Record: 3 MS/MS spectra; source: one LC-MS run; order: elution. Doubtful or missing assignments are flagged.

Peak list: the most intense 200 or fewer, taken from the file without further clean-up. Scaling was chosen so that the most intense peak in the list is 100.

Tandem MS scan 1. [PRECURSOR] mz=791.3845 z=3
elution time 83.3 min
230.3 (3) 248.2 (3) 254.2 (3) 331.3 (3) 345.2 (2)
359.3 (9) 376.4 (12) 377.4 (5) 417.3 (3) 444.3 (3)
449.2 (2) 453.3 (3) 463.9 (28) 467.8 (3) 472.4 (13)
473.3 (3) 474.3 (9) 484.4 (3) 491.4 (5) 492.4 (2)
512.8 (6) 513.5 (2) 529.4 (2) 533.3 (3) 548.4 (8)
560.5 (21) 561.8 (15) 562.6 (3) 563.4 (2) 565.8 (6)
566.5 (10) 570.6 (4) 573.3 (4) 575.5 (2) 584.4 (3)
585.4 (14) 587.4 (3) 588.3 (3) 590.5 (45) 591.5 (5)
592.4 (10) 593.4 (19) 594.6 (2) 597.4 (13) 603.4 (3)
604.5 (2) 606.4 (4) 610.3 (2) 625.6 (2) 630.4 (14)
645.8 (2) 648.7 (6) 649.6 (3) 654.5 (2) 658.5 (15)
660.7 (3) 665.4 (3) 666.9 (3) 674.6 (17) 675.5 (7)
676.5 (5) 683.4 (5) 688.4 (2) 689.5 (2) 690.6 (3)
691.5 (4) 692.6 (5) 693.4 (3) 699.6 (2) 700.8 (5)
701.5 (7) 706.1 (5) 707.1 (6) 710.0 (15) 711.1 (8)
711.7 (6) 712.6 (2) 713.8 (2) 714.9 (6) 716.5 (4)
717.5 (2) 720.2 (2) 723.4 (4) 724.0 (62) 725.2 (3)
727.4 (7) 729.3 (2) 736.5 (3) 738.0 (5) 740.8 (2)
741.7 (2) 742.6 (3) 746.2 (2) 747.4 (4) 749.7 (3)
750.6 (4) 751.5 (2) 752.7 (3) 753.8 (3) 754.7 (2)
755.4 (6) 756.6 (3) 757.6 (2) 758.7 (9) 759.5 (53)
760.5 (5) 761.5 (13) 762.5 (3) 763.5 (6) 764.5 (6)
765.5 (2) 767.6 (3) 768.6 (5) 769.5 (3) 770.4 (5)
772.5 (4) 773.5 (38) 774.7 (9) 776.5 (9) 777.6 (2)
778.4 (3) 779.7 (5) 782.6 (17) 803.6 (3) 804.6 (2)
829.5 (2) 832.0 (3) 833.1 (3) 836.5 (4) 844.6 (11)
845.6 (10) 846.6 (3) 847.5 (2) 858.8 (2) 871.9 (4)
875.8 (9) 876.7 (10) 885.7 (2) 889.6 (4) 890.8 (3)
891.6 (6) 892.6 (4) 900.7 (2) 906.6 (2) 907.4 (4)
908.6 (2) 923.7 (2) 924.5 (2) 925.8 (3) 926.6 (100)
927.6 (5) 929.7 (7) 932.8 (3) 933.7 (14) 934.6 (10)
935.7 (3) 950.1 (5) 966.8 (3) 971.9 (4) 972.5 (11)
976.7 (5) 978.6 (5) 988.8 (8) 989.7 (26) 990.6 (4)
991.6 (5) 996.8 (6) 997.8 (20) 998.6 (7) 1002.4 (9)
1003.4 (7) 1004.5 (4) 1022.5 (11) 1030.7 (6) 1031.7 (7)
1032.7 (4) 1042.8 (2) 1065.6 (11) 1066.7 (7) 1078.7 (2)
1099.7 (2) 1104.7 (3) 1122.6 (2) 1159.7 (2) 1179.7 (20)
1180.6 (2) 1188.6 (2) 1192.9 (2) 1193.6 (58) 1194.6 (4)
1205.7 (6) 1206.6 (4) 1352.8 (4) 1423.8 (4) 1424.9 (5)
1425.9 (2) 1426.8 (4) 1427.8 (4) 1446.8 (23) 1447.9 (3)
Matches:
- (tmt)-QSGT(ph)PPGMGAPGVPGAAGVGGAGGR, probability 0.50
- (tmt)-QS(ph)GTPPGMGAPGVPGAAGVGGAGGR, probability 0.45
The site of the modification is ambiguous.
Peak annotations for the first candidate: 474.3 = y6 | 573.3 = y7 | 630.4 = y8 | 701.5 = y9 | 829.5 = y11 | 926.6 = y12 | 463.9 = y12++ | 1179.7 = y15 | 590.5 = y15++ | 683.4 = b4 | 1122.6 = b9 | 1193.6 = b10 | 674.6 = b12++ | 1446.8 = b13 | 724.0 = b13++ | 585.4 = b4-H3PO4 | 1065.6 = b8 or y14-NH3 | 927.6 = y12 M+1 | 1180.6 = y15 M+1 | 1194.6 = b10 M+1 | 1447.9 = b13 M+1

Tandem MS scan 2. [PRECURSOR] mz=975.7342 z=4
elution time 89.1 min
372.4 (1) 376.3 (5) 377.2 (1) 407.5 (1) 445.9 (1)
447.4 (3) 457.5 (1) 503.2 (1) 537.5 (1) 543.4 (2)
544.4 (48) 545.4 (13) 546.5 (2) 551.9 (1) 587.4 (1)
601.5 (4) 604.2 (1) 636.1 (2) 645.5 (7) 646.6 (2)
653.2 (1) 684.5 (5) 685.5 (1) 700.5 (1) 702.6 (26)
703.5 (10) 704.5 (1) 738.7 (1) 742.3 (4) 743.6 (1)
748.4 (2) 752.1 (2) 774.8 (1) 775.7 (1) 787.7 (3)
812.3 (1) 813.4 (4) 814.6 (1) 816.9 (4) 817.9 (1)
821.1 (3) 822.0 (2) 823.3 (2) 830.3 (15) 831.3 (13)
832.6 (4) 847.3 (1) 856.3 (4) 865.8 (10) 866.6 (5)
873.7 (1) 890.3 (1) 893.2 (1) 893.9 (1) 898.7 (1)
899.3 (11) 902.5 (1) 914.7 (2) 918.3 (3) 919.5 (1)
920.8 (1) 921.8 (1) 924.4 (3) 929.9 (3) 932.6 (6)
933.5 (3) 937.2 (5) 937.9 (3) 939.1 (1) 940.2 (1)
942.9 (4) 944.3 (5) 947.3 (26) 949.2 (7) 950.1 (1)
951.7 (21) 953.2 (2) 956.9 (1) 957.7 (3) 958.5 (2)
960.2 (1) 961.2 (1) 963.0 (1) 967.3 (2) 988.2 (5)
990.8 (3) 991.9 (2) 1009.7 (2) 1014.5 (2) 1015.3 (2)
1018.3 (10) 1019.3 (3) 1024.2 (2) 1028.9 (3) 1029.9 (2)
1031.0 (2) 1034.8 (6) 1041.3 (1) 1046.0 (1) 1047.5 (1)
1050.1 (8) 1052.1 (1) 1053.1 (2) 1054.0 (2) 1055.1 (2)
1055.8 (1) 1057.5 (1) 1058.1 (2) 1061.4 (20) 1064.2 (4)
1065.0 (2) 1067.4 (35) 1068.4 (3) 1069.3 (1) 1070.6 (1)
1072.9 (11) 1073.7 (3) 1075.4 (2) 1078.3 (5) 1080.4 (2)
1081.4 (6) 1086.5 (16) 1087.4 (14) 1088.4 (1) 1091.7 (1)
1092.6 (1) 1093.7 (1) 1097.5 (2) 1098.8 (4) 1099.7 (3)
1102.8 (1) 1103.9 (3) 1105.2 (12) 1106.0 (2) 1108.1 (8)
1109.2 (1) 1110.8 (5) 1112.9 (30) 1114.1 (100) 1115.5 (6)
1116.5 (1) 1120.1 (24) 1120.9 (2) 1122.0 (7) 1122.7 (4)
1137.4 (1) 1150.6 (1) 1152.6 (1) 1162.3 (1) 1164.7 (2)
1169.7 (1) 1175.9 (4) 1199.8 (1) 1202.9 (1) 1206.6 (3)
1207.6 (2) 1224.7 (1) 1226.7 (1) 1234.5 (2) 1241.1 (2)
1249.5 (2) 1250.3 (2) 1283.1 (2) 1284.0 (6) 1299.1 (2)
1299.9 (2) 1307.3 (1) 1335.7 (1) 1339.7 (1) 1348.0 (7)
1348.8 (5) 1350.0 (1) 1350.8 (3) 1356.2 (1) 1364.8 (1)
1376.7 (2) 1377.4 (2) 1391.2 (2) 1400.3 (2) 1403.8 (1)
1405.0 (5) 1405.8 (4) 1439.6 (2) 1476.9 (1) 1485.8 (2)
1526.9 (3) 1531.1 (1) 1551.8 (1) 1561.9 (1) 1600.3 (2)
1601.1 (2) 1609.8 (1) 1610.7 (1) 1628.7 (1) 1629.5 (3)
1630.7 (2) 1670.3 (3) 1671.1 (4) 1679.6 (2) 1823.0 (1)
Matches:
- (tmt)-K(tmt)SS(ph)FNVSDVARPEAAGSPPEEGGC(cam)TEGTPAK(tmt), probability 0.25
- (tmt)-K(tmt)S(ph)SFNVSDVARPEAAGSPPEEGGC(cam)TEGTPAK(tmt), probability 0.25
- (tmt)-K(tmt)SSFNVS(ph)DVARPEAAGSPPEEGGC(cam)TEGTPAK(tmt), probability 0.20
- (tmt)-K(tmt)SSFNVSDVARPEAAGS(ph)PPEEGGC(cam)TEGTPAK(tmt), probability 0.15
The site of the modification is ambiguous.
Peak annotations for the first candidate: 376.3 = y1 | 447.4 = y2 | 544.4 = y3 | 645.5 = y4 | 932.6 = y7 | 1206.6 = y10 | 830.3 = y14++ | 1086.5 = y20++ | 1105.2 = y30+++ | 1078.3 = b16++ | 684.5 = y5-H2O | 1485.8 = b9-NH3 | 1112.9 = b17-H2O++ | 702.6 = y5 or b8++ | 1018.3 = b25-NH3+++ or b25-H2O+++ | 1072.9 = b17-H3PO4++ or y30-H3PO4+++ | 377.2 = y1 M+1 | 545.4 = y3 M+1 | 685.5 = y5-H2O M+1 | 933.5 = y7 M+1 | 1207.6 = y10 M+1

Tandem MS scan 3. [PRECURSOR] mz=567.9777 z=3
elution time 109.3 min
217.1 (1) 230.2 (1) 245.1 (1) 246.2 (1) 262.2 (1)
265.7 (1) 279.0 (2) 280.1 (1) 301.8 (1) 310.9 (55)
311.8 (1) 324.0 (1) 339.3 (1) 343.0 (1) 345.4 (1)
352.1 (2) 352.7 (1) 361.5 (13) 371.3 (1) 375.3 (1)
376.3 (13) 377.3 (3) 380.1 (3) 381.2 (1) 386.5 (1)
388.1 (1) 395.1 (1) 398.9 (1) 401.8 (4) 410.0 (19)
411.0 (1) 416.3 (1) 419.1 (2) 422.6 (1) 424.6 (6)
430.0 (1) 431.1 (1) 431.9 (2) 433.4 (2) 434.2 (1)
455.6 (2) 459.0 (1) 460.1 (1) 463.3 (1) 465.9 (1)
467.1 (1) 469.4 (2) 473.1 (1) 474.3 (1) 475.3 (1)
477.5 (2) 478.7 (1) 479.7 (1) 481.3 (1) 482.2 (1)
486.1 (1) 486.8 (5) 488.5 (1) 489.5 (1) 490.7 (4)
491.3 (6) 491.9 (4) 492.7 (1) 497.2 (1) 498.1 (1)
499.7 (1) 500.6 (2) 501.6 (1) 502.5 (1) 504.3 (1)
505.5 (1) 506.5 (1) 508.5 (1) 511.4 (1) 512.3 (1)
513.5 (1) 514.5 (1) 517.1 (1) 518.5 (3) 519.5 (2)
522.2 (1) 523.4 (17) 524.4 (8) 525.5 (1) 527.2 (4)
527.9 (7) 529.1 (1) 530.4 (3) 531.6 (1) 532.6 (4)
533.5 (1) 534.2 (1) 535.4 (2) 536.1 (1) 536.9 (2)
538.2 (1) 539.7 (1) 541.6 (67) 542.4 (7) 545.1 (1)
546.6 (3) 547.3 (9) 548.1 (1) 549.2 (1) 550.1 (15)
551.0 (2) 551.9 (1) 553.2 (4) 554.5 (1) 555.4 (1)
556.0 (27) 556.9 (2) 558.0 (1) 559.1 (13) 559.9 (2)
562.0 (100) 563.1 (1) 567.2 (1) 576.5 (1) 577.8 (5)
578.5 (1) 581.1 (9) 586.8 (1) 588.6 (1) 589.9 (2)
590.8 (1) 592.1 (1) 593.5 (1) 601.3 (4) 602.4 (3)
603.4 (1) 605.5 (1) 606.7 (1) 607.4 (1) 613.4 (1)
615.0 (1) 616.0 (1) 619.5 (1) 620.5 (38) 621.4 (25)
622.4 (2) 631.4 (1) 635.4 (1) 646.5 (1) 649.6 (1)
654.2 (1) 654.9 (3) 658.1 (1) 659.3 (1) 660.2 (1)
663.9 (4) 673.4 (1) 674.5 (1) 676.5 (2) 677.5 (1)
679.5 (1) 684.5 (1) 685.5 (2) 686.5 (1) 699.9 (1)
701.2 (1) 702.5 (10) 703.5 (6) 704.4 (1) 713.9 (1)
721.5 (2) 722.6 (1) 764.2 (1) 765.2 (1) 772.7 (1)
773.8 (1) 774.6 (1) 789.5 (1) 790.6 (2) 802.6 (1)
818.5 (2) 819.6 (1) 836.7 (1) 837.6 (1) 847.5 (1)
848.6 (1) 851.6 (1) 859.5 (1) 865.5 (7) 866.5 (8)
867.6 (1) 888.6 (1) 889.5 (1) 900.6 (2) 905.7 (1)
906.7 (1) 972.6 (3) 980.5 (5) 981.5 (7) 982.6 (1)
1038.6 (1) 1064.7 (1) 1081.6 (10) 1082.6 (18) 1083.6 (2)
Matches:
- (tmt)-EEITYDTPFK(tmt) as its M+1 isotope, probability 0.99
Mods: a TMT 6/10/11-plex tag on the N-terminus and a TMT 6/10/11-plex tag on K10 | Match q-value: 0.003
Peak annotations: 376.3 = y1 | 523.4 = y2 | 620.5 = y3 | 310.9 = y3++ | 361.5 = y4++ | 601.3 = b3 | 702.5 = b4 | 865.5 = b5 | 980.5 = b6 | 1081.6 = b7 | 541.6 = b7++ | 410.0 = y5-H2O++ | 981.5 = y6-H2O | 1082.6 = y7-H2O | 581.1 = b8-H2O++ | 562.0 = parent-H2O+++ | 377.3 = y1 M+1 | 982.6 = y6-H2O M+1 | 1083.6 = y7-H2O M+1

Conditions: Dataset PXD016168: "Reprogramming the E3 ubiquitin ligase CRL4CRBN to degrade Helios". Sample species: Homo sapiens. Recorded for this sample: run type: fraction series; strain: Jurkat; material: cells; health: T-cell acute lymphoblastic leukemia cell line; time: 4 hours; tmt channels: vehicle (DMSO) x3, ALV1 1 µM, ALV2 1 µM; fraction: 17. Digestion protease: trypsin. Measured on Orbitrap Fusion Lumos (CID). Fragment m/z values are accurate only to about 0.5.